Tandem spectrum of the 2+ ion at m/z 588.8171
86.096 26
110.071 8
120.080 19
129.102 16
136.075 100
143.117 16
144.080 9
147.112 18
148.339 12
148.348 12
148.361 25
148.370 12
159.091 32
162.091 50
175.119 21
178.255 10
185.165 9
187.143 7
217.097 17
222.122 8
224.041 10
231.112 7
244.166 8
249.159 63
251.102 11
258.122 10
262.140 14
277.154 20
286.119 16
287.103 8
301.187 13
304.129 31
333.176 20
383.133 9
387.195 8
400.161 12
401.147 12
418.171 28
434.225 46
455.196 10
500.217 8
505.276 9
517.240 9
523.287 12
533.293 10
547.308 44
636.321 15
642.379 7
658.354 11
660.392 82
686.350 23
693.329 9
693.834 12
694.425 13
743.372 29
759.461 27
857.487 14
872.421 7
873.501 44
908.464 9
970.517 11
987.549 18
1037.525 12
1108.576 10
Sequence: [Acetyl]-FNNVLLTADK
Estimated probability: 35%
Alternatives: none of these 65%
Neutral mass: 1175.620 Da
Peak annotations: y6 (660.392) | a1 (162.091) | y4 (434.225) | y5 (547.308) | y8 (873.501) | b2 (304.129) | b3 (418.171) | y7 (759.461) | L/I immonium (86.096) | y3 (333.176) | F immonium (120.080) | y1 (147.112) | y9 (987.549) | y1-H2O (129.102) | b2-H2O (286.119) | y2 (262.140) | b3-H2O (400.161) | b3-NH3 (401.147) | y9-NH3 (970.517) | b4 (517.240) | b2-NH3 (287.103) | b4-NH3 (500.217) | y6-H2O (642.379)

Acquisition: The sample: organism: Saccharomyces cerevisiae. The protease used was trypsin. Fragmentation technique: HCD.